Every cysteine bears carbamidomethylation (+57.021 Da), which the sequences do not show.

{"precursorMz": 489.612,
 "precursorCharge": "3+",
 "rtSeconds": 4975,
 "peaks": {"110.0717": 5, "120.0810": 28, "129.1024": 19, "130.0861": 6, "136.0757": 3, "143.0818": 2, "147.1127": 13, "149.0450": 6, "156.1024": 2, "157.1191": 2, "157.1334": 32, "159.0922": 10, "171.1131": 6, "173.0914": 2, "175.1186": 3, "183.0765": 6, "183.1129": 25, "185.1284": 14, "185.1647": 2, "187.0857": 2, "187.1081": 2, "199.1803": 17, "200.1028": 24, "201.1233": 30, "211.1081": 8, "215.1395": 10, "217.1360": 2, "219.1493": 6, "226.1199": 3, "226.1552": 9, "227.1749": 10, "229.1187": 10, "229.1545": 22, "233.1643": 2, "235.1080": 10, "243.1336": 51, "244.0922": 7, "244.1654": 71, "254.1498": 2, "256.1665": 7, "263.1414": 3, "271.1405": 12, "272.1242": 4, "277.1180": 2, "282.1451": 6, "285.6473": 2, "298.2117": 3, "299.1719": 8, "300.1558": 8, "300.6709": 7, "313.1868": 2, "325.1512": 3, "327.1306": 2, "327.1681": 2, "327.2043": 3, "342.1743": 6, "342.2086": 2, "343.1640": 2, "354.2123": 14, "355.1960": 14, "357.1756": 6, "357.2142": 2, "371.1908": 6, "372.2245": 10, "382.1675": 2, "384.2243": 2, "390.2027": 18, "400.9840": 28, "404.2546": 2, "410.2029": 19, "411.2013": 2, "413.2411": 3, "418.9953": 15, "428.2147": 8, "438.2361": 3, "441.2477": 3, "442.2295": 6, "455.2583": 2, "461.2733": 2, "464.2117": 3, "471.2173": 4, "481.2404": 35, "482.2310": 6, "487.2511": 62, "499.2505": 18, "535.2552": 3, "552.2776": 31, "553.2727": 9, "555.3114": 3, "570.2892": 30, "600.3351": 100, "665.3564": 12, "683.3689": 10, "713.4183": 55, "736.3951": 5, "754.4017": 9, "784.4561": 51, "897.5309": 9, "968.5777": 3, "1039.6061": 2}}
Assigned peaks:
m/z 129.1024: y1-H2O
m/z 130.0861: y1-NH3
m/z 143.0818: int AA
m/z 147.1127: y1
m/z 157.1334: int AI-CO
m/z 171.1131: int VA
m/z 185.1284: int AI
m/z 199.1803: int LI-CO
m/z 200.1028: int AQ
m/z 201.1233: a2
m/z 211.1081: b2-H2O
m/z 226.1199: int QP
m/z 226.1552: y2-H2O
m/z 227.1749: int LI
m/z 229.1187: b2
m/z 244.0922: int DQ
m/z 244.1654: y2
m/z 256.1665: int AAI
m/z 271.1405: int AQA
m/z 282.1451: b3-H2O
m/z 298.2117: int IAL
m/z 299.1719: int VAQ
m/z 300.1558: b3
m/z 300.6709: y5²⁺
m/z 327.2043: int AAIA
m/z 342.1743: int AQAA
m/z 354.2123: y3-H2O
m/z 355.1960: y3-NH3
m/z 357.1756: int IDQ
m/z 357.2142: y6²⁺
m/z 372.2245: y3
m/z 384.2243: int QAAI
m/z 410.2029: b4-H2O
m/z 413.2411: int ALID
m/z 428.2147: b4
m/z 481.2404: b5-H2O
m/z 487.2511: y4
m/z 499.2505: b5
m/z 552.2776: b6-H2O
m/z 570.2892: b6
m/z 600.3351: y5
m/z 665.3564: b7-H2O
m/z 683.3689: b7
m/z 713.4183: y6
m/z 736.3951: b8-H2O
m/z 754.4017: b8
m/z 784.4561: y7
m/z 968.5777: y9
m/z 1039.6061: y10
Call: EVAQAAIALIDQPK, confident, 99%
Calculated monoisotopic mass: 1465.8140 Da; Matched intensity: 70%; Backbone bonds with an ion: 12 of 13; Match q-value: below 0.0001; Protein match: DNA topoisomerase 4 subunit A (parC, P0AFI3); Location: 187-200; Residues whose order the peaks leave open: E1-V2

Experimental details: The analysed material came from Escherichia coli. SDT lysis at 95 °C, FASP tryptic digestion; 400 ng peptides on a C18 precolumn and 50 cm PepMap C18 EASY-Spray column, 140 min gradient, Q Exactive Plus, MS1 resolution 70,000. Recorded for this sample: strain: K-12; material: cell pellet; medium: M9 minimal medium with glucose. The sample was digested using trypsin. These are HCD spectra acquired on Q Exactive Plus.